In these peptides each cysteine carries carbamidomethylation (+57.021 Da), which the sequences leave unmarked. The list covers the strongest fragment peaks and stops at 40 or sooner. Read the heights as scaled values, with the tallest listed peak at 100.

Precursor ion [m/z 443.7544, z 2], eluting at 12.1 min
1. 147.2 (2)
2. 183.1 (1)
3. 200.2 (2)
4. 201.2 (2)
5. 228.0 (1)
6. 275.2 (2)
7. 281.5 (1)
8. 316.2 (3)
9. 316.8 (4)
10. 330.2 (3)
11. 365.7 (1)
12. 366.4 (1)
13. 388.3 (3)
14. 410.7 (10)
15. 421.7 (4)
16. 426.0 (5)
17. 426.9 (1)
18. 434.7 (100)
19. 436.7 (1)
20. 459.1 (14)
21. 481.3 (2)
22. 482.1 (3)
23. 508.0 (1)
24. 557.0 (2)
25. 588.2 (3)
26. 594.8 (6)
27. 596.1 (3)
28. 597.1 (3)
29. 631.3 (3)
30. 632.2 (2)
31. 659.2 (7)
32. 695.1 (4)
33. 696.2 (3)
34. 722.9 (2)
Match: QVAEALQK, 99%
PTMs: none | Explained intensity: 69% | Cleavages seen: 6 of 7 | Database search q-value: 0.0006 | Source protein: Large ribosomal subunit protein bL9 (rplI, A0A2T5III4) | Observed mass: 885.494 Da
Marked peaks: 147.2 = y(1), 200.2 = a(2), 275.2 = y(2), 330.2 = y(6)²⁺, 388.3 = y(3), 434.7 = precursor-H2O²⁺, 459.1 = y(4), 481.3 = b(5)-H2O, 482.1 = b(5)-NH3, 588.2 = y(5), 659.2 = y(6)

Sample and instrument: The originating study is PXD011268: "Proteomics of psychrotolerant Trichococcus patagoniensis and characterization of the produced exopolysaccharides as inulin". Sample source (organism): Trichococcus patagoniensis. Experimental condition: strain: DSM 18806T; material: cells; treatment: growth at 30 °C; extract: French press lysate, in-gel tryptic digest; fraction: gel slice d. Enzyme used for proteolysis: trypsin. Peptides were fragmented with CID and the spectra were recorded on LTQ Orbitrap. Fragment m/z values are accurate only to about 0.5.